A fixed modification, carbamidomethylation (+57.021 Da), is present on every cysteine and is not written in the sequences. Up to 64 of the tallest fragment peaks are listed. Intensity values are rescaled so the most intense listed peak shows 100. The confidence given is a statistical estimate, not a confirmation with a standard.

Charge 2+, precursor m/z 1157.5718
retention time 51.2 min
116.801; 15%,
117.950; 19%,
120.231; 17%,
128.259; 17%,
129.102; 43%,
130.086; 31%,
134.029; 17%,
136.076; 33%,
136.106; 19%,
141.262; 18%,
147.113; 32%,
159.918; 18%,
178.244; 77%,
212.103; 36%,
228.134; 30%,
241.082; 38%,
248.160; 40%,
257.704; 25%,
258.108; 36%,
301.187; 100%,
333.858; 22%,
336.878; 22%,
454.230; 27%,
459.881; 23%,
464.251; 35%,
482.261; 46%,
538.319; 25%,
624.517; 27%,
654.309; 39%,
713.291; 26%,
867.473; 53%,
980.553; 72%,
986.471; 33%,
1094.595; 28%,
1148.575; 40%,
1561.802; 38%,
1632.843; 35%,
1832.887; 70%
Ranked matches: no peptide assigned

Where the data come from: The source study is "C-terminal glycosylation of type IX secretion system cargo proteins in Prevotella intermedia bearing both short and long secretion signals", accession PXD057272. The biological source of the sample is Prevotella intermedia ATCC 25611 = DSM 20706. Recorded for this sample: strain: ATCC 25611; medium: brain-heart infusion and tryptic soy broth with hemin, vitamin K and cysteine; time: 24 h growth. The peptides come from proteins digested with trypsin. Data were collected on Orbitrap Fusion Lumos.